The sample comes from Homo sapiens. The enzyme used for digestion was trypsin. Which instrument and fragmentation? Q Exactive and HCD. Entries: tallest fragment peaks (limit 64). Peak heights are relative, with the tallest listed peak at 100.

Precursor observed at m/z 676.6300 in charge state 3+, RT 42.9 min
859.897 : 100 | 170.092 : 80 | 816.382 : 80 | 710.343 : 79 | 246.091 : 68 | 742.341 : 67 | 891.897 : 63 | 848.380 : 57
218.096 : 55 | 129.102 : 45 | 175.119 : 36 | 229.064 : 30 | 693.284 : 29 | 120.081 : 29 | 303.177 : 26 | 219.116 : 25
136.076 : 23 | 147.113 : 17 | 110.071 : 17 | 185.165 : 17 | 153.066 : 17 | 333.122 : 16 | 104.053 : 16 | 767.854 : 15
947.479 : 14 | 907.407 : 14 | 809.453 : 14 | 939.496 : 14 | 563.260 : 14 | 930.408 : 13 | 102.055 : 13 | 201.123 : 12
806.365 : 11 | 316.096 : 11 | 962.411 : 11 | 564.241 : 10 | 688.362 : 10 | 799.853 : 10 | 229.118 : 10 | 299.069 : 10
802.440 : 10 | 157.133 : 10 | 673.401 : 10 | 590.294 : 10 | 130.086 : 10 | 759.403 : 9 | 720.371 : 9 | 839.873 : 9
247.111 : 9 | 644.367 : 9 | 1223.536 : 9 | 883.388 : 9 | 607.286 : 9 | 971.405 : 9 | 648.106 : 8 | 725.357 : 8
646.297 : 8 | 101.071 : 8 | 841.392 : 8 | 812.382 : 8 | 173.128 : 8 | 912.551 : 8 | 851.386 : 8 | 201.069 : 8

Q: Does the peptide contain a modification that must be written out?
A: Yes, it is modified: oxidation on M12.

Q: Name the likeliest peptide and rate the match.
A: NMSPDLRQDFNM[+15.9949]MEQR
ID confidence: secure, 98%
Not ruled out: nothing close

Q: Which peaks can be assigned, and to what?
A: y14-CH4SO^2 = 859.897 | y13-CH4SO^2 = 816.382 | y11-CH4SO^2 = 710.343 | b2 = 246.091 | y11^2 = 742.341 | y14^2 = 891.897 | y13^2 = 848.380 | a2 = 218.096 | y1 = 175.119 | b2-NH3 = 229.064 | immonium F = 120.081 | y2 = 303.177 | b3 = 333.122 | immonium M = 104.053 | y12-CH4SO^2 = 767.854 | y7-CH4SO = 907.407 | y4 = 563.260 | immonium E = 102.055 | b3-NH3 = 316.096 | y12^2 = 799.853 | y13-NH3^2 = 839.873 | y14-NH3^2 = 883.388 | y7 = 971.405 | int PDLRQD = 725.357 | y5-CH4SO = 646.297 | immonium Q = 101.071

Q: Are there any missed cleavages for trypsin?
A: n = 1; after R7.

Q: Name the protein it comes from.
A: Gamma-adducin (ADD3, Q9UEY8), residues 40 to 55.